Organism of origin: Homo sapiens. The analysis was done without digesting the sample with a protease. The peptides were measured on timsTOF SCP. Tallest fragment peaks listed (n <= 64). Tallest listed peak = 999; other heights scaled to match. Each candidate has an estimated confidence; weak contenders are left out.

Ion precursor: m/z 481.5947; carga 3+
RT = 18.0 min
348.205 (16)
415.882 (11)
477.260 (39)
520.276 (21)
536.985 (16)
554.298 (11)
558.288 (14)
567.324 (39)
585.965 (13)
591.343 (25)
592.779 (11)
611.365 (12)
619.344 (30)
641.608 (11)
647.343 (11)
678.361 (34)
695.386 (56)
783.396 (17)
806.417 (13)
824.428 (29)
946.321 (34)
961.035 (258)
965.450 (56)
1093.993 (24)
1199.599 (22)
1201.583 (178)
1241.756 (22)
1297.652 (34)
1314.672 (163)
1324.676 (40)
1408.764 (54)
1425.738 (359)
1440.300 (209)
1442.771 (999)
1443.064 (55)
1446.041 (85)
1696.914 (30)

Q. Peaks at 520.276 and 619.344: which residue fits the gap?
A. Difference 99.068, in line with valine (V) (residue mass 99.068).

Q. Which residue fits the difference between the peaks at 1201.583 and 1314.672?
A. The gap equals 113.089 and corresponds to leucine or isoleucine (L/I), which has a residue mass of 113.084.

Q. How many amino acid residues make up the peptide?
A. 11 residues.

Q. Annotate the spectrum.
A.
- b4, 520.276
- b9-18^2, 558.288
- y4, 567.324
- a5, 591.343
- y9-17^2, 592.779
- b5, 619.344
- y5-17, 678.361
- y5, 695.386
- y6-18, 806.417
- y6, 824.428
- y9, 1201.583
- y10-17, 1297.652
- y10, 1314.672
- precursor, 1442.771

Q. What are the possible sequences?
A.
1) KIYDVEQTRYK, 99%

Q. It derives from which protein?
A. Ras GTPase-activating-like protein IQGAP2 (IQGAP2, Q13576), residues 91 to 101.

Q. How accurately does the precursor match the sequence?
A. The calculated m/z equals 481.5928; accordingly, the error equals +4.0 ppm.

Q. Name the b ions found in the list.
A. b4 and b5.

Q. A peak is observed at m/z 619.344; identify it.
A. It is b5 at m/z 619.344: the first 5 residues (KIYDV), charge 1+.